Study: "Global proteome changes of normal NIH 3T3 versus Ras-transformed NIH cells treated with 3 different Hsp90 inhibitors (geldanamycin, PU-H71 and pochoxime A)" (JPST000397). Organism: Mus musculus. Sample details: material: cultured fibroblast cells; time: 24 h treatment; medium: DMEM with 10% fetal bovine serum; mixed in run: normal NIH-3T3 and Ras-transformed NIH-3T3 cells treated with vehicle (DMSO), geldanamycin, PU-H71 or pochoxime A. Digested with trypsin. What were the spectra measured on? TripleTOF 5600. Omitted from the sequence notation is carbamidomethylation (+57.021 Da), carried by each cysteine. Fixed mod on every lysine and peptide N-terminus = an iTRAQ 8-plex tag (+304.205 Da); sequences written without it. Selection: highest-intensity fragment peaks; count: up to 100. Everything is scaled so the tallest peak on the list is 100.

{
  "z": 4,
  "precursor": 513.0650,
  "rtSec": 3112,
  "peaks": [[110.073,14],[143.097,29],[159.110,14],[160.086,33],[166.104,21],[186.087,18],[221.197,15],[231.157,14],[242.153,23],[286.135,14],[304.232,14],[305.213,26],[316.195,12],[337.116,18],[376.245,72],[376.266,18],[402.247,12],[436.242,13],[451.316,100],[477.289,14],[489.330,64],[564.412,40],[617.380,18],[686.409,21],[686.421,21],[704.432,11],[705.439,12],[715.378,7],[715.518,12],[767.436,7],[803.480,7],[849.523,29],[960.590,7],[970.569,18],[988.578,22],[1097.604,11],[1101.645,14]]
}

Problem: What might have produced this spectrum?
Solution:
1) ALQSVGQIVGEVLK (0.99)

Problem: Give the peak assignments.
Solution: int. GQ 186.087; int. VGE 286.135; intact tag 305.213; b(1) 376.245; y(1) 451.316; b(2) 489.330; y(2) 564.412; b(3) 617.380; b(4)-H2O 686.409; b(4) 704.432; b(5) 803.480; y(5) 849.523; b(7)-H2O 970.569; b(7) 988.578; b(8) 1101.645

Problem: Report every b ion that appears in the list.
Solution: b1, b2, b3, b4, b5, b7 and b8.

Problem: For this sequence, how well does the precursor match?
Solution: The calculated value is m/z 513.0687, and the resulting error is -7.1 ppm.